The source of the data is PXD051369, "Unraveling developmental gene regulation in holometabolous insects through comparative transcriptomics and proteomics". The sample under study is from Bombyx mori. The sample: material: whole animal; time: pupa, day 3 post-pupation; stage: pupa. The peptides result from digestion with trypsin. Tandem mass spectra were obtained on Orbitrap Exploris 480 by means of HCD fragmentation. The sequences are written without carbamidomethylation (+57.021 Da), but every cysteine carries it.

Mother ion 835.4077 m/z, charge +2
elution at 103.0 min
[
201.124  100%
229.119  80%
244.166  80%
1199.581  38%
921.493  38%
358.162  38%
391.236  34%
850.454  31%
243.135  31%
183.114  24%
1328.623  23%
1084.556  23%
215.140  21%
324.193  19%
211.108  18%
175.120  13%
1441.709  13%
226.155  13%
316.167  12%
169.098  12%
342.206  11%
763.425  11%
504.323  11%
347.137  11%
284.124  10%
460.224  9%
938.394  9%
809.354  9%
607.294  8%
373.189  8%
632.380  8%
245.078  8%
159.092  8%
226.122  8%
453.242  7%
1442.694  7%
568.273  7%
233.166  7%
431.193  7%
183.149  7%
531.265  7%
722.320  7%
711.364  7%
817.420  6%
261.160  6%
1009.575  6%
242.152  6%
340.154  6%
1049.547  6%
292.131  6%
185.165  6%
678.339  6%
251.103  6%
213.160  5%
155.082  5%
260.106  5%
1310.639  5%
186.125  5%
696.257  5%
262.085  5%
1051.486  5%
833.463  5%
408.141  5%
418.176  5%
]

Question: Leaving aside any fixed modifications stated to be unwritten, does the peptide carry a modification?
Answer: No reportable modification.

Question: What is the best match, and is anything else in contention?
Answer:
#1 EVLEDYASMQLFPK - 90%

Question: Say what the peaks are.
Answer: 185.165 = int VL-28, 201.124 = a2, 211.108 = b2-18, 213.160 = int VL, 215.140 = int LE-28, 226.155 = y2-18, 229.119 = b2, 233.166 = int LF-28, 242.152 = int QL, 243.135 = int LE, 244.166 = y2, 245.078 = int ED, 260.106 = int MQ, 261.160 = int LF, 324.193 = b3-18, 340.154 = int LED-18, 342.206 = b3, 358.162 = int LED, 391.236 = y3, 408.141 = int EDY, 418.176 = int ASMQ, 453.242 = b4-18, 460.224 = int SMQL, 504.323 = y4, 632.380 = y5, 763.425 = y6, 850.454 = y7, 921.493 = y8, 1084.556 = y9, 1199.581 = y10, 1328.623 = y11, 1441.709 = y12

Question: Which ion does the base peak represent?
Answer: m/z 201.124 is assigned as a2, that is, the first 2 residues (EV), charge 1+, minus CO.

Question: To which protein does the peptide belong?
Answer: UDP-galactose 4-epimerase (692916, Q2F5U7), residues 356 to 369.

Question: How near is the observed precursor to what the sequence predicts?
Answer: Error -3.6 ppm vs. calculated m/z 835.4107.